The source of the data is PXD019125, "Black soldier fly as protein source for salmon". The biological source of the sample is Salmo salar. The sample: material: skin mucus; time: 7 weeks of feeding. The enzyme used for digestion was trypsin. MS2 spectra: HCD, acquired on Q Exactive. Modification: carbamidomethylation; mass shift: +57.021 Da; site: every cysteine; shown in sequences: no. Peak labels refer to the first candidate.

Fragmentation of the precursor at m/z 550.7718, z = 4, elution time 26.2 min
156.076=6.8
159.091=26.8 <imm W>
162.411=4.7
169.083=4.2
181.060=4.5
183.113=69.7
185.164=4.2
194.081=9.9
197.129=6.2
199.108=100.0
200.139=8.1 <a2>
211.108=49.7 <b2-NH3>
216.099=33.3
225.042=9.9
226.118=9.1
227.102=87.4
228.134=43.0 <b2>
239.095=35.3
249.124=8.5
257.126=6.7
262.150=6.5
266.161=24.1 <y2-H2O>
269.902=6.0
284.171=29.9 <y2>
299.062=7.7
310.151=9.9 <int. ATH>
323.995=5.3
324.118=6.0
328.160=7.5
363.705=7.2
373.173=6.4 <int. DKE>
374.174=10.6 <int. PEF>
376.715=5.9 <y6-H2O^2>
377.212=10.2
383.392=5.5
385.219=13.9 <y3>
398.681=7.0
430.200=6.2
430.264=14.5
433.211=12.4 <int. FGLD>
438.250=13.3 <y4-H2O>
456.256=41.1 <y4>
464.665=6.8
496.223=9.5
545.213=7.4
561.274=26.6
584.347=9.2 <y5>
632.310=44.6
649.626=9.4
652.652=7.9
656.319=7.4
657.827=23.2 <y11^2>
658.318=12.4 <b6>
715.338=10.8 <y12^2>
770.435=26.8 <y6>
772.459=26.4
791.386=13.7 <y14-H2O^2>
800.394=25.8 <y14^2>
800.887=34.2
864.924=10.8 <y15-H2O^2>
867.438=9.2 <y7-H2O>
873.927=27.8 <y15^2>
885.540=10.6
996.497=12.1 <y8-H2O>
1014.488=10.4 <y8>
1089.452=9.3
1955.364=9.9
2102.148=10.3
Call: LNPEFGLDGDKEDWKATHK
Probability: 0.99
PTMs: none | Formula: C98H146N26O32 | Calculated mass: 2199.0596 Da | Bond coverage: 12 of 18 | Protein: L-lactate dehydrogenase (LDHB, B5X4K4) | Residues: 215-233 | Taxon: Salmo salar | Neutral mass: 2199.058 Da